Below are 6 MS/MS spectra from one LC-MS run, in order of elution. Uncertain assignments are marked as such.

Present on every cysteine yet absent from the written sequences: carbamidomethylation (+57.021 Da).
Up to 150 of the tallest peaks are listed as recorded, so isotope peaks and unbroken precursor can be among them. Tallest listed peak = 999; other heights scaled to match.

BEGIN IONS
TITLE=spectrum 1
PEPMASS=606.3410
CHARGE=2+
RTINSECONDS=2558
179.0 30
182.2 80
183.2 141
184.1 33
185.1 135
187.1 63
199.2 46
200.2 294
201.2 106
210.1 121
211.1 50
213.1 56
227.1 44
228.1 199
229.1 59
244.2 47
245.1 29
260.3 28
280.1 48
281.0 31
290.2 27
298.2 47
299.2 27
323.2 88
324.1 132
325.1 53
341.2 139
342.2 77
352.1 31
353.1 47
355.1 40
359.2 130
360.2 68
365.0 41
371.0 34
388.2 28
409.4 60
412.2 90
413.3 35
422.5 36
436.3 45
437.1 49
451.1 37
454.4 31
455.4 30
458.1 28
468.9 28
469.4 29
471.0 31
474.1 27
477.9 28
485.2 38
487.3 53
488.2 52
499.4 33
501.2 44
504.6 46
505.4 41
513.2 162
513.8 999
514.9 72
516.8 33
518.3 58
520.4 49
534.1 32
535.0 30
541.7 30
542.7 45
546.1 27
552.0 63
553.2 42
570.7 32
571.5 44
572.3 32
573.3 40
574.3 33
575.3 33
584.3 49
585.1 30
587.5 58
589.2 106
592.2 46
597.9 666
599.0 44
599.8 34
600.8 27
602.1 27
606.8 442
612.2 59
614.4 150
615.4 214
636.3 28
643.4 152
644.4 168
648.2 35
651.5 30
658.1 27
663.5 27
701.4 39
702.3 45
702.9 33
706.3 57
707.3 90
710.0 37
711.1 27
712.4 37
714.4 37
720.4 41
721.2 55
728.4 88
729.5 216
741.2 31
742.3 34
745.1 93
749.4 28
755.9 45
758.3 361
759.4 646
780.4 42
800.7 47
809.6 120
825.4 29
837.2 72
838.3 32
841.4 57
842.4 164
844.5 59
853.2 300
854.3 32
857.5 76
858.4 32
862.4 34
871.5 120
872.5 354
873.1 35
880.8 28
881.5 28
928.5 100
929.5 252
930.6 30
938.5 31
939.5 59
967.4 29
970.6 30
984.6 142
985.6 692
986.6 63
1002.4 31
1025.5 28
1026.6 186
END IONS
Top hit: QVLLN[Deamidated]GVQPSR - 0.80 / QVLLNGVQ[Deamidated]PSR - 0.20
Localization is not certain.
Measured neutral mass: 1210.667 Da
Ion assignments (best match):
359.2,y3
487.3,y4
643.4,y6
758.3,y7
871.5,y8
984.6,y9
228.1,b2
341.2,b3
210.1,b2-H2O
323.2,b3-H2O
324.1,b3-NH3
707.3,b7-H2O
200.2,a2

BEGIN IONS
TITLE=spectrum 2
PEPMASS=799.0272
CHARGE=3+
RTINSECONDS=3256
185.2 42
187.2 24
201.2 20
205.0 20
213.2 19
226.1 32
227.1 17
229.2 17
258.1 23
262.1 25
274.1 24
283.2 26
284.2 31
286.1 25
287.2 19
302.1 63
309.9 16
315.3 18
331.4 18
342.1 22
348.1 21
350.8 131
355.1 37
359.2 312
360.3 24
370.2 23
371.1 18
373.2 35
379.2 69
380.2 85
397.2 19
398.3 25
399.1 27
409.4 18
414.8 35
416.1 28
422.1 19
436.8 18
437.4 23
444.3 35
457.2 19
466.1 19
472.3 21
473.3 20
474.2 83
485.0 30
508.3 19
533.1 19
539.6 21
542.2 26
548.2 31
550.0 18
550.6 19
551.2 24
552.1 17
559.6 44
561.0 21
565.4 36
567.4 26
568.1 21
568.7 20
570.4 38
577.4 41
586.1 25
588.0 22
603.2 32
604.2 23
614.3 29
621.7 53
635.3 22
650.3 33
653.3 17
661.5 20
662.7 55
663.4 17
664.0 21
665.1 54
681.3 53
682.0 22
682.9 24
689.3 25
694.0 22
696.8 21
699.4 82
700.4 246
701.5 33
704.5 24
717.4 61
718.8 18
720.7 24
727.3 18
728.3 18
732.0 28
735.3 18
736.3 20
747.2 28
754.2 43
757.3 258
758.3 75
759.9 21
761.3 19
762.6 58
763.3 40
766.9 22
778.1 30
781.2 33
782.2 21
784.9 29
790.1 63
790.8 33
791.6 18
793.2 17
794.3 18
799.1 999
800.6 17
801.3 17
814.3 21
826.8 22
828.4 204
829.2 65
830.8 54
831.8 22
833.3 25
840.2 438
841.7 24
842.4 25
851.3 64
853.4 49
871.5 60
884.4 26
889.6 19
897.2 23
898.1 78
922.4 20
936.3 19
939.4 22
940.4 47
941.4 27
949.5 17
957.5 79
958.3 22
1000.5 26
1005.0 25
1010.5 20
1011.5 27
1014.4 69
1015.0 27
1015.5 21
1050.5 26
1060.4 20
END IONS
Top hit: SGIGTGDEPGPQGLN[Deamidated]GEAGPEDPSR - 0.95
Modifications: deamidation on N15
Theoretical neutral mass: 2394.0571 Da
Measured neutral mass: 2394.060 Da
Order taken from the database: S1-I3, G4-T5, G6-E8, P11-G13, S24-R25
Ion assignments:
262.1,y2
359.2,y3
474.2,y4
603.2,y5
302.1,y5++
700.4,y6
350.8,y6++
757.3,y7
379.2,y7++
828.4,y8
957.5,y9
1014.4,y10
565.4,y11++
621.7,y12++
763.3,y15++
840.2,y17++
258.1,b3
416.1,b5
717.4,b8
814.3,b9
871.5,b10
577.4,b13++
699.4,b8-H2O
853.4,b10-H2O
360.3,y3 iso1
701.5,y6 iso1
758.3,y7 iso1
829.2,y8 iso1

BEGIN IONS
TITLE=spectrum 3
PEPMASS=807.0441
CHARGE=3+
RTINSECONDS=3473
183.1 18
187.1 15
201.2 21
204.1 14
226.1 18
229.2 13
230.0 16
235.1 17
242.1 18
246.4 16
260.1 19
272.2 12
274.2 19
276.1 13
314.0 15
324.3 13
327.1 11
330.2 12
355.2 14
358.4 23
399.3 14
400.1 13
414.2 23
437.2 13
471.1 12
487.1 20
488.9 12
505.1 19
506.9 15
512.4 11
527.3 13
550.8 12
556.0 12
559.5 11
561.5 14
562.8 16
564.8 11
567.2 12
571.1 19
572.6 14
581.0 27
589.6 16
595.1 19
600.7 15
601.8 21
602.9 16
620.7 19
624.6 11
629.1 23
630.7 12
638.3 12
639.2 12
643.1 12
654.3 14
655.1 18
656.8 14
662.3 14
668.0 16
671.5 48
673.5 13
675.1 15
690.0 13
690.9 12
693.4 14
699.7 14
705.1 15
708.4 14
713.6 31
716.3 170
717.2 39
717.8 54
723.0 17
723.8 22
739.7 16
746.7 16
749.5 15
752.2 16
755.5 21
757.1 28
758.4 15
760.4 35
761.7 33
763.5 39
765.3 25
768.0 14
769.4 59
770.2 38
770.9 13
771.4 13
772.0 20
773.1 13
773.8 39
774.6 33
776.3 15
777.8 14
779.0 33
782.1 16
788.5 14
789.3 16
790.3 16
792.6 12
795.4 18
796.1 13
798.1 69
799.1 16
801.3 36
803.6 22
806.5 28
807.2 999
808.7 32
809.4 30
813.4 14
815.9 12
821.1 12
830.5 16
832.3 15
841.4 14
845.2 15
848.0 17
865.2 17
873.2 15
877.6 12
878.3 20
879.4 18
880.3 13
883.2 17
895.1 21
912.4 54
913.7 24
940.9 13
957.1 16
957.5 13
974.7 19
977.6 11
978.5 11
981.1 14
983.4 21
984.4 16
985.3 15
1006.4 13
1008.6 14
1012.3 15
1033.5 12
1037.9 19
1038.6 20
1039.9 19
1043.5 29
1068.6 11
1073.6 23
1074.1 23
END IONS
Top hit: ICAN[Deamidated]HYITPMMELKPNAGSDR - 0.85
Modifications: deamidation on N4
Theoretical neutral mass: 2418.1130 Da
Measured neutral mass: 2418.110 Da
Order taken from the database: A3-H5, I7-P9, M11-L13, P15-N16, A17-R21
Ion assignments:
505.1,y5
716.3,y7
675.1,y12++
830.5,y15++
912.4,y16++
1073.6,y19++
769.4,y20+++
274.2,b2
760.4,b6
601.8,b10++
788.5,b13++
272.2,y2-H2O
327.1,b3-H2O
717.2,y7 iso1

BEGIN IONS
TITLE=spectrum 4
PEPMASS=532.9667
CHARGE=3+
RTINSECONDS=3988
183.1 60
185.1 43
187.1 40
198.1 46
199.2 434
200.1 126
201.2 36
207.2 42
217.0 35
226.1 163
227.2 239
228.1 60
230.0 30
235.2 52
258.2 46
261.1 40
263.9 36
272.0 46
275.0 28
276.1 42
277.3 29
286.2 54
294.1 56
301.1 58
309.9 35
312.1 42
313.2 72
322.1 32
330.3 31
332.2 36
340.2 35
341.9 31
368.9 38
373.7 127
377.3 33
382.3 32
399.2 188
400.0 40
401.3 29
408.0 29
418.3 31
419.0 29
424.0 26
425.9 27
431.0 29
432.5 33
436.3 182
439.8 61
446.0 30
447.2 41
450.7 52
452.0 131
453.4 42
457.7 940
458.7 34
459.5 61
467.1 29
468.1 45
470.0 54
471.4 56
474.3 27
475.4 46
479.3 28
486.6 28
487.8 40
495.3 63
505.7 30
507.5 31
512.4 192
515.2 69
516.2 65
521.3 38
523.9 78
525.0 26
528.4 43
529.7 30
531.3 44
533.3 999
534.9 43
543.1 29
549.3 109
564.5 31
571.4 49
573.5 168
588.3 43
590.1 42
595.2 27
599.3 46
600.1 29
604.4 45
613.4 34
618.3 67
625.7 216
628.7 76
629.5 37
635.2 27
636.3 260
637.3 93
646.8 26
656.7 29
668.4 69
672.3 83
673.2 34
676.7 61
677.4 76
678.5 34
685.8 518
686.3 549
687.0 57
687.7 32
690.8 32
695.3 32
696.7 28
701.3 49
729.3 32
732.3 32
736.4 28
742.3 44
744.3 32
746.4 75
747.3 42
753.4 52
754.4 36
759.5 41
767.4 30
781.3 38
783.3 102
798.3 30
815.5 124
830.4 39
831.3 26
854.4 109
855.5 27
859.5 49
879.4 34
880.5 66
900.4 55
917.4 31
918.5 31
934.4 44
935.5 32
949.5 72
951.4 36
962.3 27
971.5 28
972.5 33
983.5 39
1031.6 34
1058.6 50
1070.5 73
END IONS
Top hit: LLPQSSAFQLLSHR - 0.99
Modifications: none
Theoretical neutral mass: 1595.8784 Da
Measured neutral mass: 1595.878 Da
Order taken from the database: P3-Q4, A7-F8, S12-R14
Ion assignments:
399.2,y3
512.4,y4
753.4,y6
971.5,y8
1058.6,y9
573.5,y10++
686.3,y12++
457.7,y12+++
227.2,b2
972.5,b9
199.2,a2

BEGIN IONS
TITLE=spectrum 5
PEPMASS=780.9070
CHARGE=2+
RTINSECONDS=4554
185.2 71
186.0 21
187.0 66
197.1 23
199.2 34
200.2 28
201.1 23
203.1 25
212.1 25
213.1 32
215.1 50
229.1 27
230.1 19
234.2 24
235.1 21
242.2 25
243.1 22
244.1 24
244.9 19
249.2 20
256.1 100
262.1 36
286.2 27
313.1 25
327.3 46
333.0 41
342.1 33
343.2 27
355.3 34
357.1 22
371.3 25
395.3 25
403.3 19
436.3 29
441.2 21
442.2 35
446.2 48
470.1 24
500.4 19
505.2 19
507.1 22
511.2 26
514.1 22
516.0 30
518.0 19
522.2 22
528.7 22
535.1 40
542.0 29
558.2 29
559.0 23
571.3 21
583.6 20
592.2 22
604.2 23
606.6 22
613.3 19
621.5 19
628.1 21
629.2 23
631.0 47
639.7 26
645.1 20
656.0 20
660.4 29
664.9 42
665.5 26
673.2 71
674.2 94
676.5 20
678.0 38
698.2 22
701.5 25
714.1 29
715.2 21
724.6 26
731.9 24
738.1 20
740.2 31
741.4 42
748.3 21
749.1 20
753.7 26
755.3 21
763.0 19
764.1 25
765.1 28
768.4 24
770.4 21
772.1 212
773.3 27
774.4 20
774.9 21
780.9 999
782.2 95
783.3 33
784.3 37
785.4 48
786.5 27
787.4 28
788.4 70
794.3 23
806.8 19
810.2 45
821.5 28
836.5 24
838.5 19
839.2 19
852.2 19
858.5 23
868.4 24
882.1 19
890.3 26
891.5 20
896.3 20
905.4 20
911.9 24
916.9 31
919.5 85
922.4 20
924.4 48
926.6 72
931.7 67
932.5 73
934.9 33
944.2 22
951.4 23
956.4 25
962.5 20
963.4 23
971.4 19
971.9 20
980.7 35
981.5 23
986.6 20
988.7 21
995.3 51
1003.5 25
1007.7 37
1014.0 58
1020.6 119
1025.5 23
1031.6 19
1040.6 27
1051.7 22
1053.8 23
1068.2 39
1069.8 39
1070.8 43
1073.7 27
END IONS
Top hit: LAAVDATMN[Deamidated]QVLASR - 0.90 / LAAVDATMNQ[Deamidated]VLASR - 0.10
Localization is not certain.
Modifications: deamidation on N9
Theoretical neutral mass: 1559.7977 Da
Measured neutral mass: 1559.799 Da
Order taken from the database: L1-A2, D5-A6, N9-V11, L12-A13, S14-R15
Ion assignments (best match):
262.1,y2
446.2,y4
788.4,y7
919.5,y8
1020.6,y9
185.2,b2
256.1,b3
355.3,b4
755.3,b8-H2O
772.1,precursor-H2O++

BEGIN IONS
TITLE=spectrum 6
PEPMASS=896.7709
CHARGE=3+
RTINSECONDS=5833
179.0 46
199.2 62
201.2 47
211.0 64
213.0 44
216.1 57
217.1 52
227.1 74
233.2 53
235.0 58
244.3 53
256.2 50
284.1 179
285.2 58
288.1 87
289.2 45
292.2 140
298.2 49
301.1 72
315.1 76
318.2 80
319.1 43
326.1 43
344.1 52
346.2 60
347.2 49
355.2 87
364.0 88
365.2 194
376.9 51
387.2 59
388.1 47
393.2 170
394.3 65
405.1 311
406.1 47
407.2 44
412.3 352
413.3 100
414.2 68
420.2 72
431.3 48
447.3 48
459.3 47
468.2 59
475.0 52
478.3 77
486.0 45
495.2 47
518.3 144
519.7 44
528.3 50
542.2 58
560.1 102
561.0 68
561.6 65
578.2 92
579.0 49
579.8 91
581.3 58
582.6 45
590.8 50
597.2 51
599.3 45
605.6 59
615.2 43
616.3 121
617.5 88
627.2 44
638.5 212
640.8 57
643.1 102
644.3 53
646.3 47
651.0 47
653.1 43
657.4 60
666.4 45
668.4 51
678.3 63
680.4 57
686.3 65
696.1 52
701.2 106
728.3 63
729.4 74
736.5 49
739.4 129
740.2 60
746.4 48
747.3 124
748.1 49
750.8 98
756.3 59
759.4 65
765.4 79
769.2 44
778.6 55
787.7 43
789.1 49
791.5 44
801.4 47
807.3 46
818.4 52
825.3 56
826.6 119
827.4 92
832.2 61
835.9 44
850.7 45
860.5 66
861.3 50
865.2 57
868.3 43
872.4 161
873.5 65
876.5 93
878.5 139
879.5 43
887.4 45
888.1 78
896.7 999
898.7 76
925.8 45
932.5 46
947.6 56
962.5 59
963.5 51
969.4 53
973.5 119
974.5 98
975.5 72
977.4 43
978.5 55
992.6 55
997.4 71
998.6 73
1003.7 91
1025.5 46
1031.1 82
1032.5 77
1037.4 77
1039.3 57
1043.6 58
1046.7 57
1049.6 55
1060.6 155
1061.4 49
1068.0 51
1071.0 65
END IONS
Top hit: CMLLPWAPADMLDLSFSTPEPPAK isolated at M+1 - 0.98
Modifications: only the fixed ones
Theoretical neutral mass: 2686.2845 Da
Measured neutral mass: 2687.291 Da (M+1 peak)
Order taken from the database: C1-M2, P8-L14, P19-E20, P21-K24
Ion assignments:
412.3,y4
638.5,y6
739.4,y7
826.6,y8
973.5,y9
1060.6,y10
292.2,b2
405.1,b3
518.3,b4
615.2,b5
801.4,b6
872.4,b7
1025.5,b18++
387.2,b3-H2O
406.1,b3 iso1
413.3,y4 iso1
740.2,y7 iso1
873.5,b7 iso1
1061.4,y10 iso1

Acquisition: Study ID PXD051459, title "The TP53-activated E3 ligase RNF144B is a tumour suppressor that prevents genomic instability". Sample species: Mus musculus. Sample details: material: oncogene-expressing (E1A, HRas G12V) mouse embryonic fibroblasts; genotype: control shRNA (Renilla); medium: DMEM with 10% FBS. Digested with trypsin. Spectra were acquired by HCD fragmentation; the instrument was Orbitrap Eclipse. Fragments were measured at unit resolution, so match them within 0.5 m/z.